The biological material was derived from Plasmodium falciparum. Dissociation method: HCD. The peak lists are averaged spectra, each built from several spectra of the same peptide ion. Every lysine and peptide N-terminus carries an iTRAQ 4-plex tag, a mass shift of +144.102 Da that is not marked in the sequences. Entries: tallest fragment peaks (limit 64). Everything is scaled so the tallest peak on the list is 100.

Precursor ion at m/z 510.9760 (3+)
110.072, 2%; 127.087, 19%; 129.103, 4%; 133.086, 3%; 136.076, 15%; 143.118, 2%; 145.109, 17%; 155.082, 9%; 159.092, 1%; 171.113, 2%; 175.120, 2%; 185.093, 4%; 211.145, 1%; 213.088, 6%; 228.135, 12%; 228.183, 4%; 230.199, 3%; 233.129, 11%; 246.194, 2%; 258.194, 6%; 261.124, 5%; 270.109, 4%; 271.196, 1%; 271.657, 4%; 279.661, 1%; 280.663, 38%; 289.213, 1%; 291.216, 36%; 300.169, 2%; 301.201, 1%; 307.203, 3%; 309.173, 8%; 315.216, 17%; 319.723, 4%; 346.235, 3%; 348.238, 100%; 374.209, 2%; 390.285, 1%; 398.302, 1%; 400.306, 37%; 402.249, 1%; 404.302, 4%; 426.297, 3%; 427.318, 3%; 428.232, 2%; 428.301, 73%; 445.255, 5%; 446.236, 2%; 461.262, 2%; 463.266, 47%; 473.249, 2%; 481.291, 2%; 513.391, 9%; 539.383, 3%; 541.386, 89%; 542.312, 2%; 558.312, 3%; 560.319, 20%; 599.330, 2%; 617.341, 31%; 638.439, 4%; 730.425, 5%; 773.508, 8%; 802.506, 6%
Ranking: {"LGILPYLGPDGK": 0.99}
PTMs: only the fixed ones; Formula: C67[13C]6H119N15[15N]2O18; Matched intensity: 88%; Cleavages seen: 11 of 11; Order not shown by the fragments: none
What each peak is:
110.072, 2% = unknown; 127.087, 19% = int GP-28; 129.103, 4% = unknown; 133.086, 3% = unknown; 136.076, 15% = Imm-Y; 143.118, 2% = int GI-28; 145.109, 17% = tag ion; 155.082, 9% = int GP; 159.092, 1% = unknown; 171.113, 2% = int GI; 175.120, 2% = unknown; 185.093, 4% = int PD-28; 211.145, 1% = int LP; 213.088, 6% = int PD; 228.135, 12% = unknown; 228.183, 4% = unknown; 230.199, 3% = a1; 233.129, 11% = int PY-28; 246.194, 2% = unknown; 258.194, 6% = b1; 261.124, 5% = int PY; 270.109, 4% = int GPD; 271.196, 1% = unknown; 271.657, 4% = y4-18^2; 279.661, 1% = unknown; 280.663, 38% = y4^2; 289.213, 1% = unknown; 291.216, 36% = y1; 300.169, 2% = y5-18^2; 301.201, 1% = unknown; 307.203, 3% = unknown; 309.173, 8% = y5^2; 315.216, 17% = b2; 319.723, 4% = unknown; 346.235, 3% = unknown; 348.238, 100% = y2; 374.209, 2% = int LPY; 390.285, 1% = unknown; 398.302, 1% = unknown; 400.306, 37% = a3; 402.249, 1% = unknown; 404.302, 4% = unknown; 426.297, 3% = unknown; 427.318, 3% = unknown; 428.232, 2% = unknown; 428.301, 73% = b3; 445.255, 5% = y3-18; 446.236, 2% = y3-17; 461.262, 2% = unknown; 463.266, 47% = y3; 473.249, 2% = unknown; 481.291, 2% = unknown; 513.391, 9% = a4; 539.383, 3% = unknown; 541.386, 89% = b4; 542.312, 2% = y4-18; 558.312, 3% = unknown; 560.319, 20% = y4; 599.330, 2% = y5-18; 617.341, 31% = y5; 638.439, 4% = b5; 730.425, 5% = y6; 773.508, 8% = unknown; 802.506, 6% = unknown